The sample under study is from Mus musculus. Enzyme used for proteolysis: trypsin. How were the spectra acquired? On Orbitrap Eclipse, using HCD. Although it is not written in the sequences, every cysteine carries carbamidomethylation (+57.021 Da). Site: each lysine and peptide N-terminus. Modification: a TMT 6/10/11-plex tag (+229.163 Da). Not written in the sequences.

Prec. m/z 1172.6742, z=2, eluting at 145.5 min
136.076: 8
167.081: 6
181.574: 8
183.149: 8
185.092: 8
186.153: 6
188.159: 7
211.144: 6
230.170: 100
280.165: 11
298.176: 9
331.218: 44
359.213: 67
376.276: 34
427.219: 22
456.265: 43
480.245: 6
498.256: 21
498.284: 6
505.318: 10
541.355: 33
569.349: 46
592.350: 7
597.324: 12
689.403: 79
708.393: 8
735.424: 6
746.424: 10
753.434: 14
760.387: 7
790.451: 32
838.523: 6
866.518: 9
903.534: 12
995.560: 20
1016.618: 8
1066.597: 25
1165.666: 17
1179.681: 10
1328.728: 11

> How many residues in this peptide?
17 residues long.

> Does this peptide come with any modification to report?
Nope.

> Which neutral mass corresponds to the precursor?
That works out to 2343.334 Da: (m/z − 1.00728) × 2.

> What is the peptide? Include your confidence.
EPLPSLEAVYLITPSEK 99%

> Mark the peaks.
230.170 whole tag | 689.403 y(4)+ | 359.213 b(1)+ | 569.349 b(3)+ | 331.218 a(1)+ | 456.265 b(2)+ | 376.276 y(1)+ | 541.355 a(3)+ | 790.451 y(5)+ | 1066.597 b(8)+ | 427.219 int PSLE | 498.256 int PSLEA | 995.560 b(7)+ | 1165.666 b(9)+ | 753.434 b(5)+ | 597.324 int PSLEAV | 903.534 y(6)+ | 280.165 int LPS-H2O | 1328.728 b(10)+ | 505.318 y(2)+ | 1179.681 y(8)+ | 866.518 b(6)+ | 298.176 int LPS | 1016.618 y(7)+ | 183.149 int PL-CO | 185.092 int PS | 136.076 imm(Y) | 592.350 y(3)+ | 211.144 int PL | 838.523 a(6)+ | 735.424 b(5)-H2O+ | 167.081 int PS-H2O

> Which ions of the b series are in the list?
b1, b2, b3, b5, b6, b7, b8, b9 and b10.

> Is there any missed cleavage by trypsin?
Zero.